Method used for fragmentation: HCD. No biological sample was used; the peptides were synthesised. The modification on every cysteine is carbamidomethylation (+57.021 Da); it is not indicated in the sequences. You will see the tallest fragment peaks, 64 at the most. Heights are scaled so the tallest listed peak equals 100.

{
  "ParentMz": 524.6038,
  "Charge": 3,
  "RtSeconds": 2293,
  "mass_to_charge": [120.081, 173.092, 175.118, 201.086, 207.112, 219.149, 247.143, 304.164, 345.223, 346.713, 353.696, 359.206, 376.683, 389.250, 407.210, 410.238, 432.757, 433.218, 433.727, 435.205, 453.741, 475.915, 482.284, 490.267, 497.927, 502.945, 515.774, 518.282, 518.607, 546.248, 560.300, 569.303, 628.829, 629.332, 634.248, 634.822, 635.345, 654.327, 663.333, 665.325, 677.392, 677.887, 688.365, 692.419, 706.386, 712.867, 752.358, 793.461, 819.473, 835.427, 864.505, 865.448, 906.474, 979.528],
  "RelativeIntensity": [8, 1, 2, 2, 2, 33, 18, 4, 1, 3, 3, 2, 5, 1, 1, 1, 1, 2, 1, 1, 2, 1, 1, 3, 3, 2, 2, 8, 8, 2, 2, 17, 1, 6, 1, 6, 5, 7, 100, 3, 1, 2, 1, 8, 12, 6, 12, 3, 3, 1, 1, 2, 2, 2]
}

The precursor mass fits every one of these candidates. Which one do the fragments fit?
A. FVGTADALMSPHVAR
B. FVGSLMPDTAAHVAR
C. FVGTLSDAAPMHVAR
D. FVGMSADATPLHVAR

D, which is FVGMSADATPLHVAR.

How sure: 99%
Fragment ions:
120.081	immonium F
173.092	internal AT
175.118	y1
219.149	a2
247.143	b2
304.164	b3
345.223	y3
346.713	y6^2+
407.210	a4
432.757	y8^2+
435.205	b4
482.284	y4
490.267	y9^2+
560.300	y11-H2O^2+
569.303	y11^2+
634.822	y12^2+
654.327	y13-H2O^2+
663.333	y13^2+
692.419	y6
712.867	y14^2+
793.461	y7
864.505	y8
979.528	y9